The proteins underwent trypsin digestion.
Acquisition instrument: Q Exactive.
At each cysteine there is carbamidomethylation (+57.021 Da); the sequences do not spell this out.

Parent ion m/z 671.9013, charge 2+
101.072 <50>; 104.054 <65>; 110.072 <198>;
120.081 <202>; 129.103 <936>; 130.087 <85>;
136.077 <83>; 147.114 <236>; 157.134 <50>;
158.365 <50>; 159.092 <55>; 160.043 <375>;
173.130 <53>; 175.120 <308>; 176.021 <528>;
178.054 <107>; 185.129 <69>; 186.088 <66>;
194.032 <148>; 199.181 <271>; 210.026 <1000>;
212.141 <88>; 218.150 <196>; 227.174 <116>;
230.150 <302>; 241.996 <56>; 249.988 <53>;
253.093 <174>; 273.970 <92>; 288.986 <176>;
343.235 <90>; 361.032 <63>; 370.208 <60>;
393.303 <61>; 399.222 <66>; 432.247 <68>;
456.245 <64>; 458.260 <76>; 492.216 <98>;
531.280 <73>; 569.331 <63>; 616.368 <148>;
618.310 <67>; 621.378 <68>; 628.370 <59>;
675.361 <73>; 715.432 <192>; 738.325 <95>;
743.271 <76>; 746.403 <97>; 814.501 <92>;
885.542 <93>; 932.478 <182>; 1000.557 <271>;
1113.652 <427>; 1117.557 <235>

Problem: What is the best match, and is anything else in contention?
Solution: TKLDAVVALVDAK
Posterior probability: 99%

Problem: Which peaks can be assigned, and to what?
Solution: {"129.10": "y1-H2O", "130.09": "y1-NH3", "147.11": "y1", "212.14": "b2-H2O", "218.15": "y2", "230.15": "b2", "343.24": "b3", "399.22": "int. LDAV", "432.25": "y4", "458.26": "b4", "616.37": "y6", "621.38": "y12++", "628.37": "b6", "715.43": "y7", "814.50": "y8", "885.54": "y9", "1000.56": "y10", "1113.65": "y11"}

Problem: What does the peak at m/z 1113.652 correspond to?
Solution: Ion y11 is the peak at m/z 1113.652: the last 11 residues (LDAVVALVDAK), charge 1+.

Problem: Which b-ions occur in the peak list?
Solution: b2, b3, b4 and b6.

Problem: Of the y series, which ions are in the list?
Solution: y1, y2, y4, y6, y7, y8, y9, y10, y11 and y12.